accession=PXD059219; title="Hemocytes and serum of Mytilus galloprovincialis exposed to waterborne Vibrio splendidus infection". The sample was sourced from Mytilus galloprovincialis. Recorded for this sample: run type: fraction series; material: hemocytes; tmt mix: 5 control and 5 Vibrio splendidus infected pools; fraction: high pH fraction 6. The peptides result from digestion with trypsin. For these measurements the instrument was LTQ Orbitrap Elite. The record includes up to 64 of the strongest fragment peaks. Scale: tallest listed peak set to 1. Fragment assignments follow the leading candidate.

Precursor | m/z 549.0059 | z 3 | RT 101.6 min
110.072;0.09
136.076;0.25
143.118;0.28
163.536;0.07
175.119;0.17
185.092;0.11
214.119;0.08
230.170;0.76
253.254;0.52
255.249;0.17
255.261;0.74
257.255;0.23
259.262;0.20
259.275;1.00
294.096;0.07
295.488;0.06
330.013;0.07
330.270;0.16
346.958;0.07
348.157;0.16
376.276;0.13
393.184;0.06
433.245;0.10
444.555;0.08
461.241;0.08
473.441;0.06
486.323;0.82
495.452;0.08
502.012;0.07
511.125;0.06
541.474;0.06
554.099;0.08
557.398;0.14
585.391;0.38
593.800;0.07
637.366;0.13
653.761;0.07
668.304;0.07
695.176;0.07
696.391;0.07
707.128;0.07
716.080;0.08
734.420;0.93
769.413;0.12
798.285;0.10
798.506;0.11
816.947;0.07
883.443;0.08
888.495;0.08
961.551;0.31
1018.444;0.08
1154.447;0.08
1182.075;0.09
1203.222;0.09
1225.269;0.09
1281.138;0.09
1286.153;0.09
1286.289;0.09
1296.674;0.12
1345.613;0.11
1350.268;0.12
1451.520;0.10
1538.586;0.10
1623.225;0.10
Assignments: y(1) +R at 175.119 | y(5) at 637.366 | y(6) +P at 734.420 | y(8) +NI at 961.551 | b(2) +K(tmt)Q at 486.323 | b(3) +V at 585.391 | b(5) +VN at 798.506 | a(1) at 330.270 | a(3) at 557.398 | internal PSY at 348.157 | internal IPSY at 461.241 | imm(Y) at 136.076 | whole tag at 230.170
Best candidate: K(tmt)QVVNIPSYIVR (probable)
Modified residues: a TMT 6/10/11-plex tag on K1
Formula: C73[13C]4H130N19[15N]O19
Calculated monoisotopic mass: 1643.9926 Da
Error: +2.0 ppm
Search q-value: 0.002
Protein: Small ribosomal subunit protein uS4 (MGAL_10B044863, A0A8B6H5I1)
Position in protein: 138-149
Order not shown by the fragments: K1-Q2, S8-V11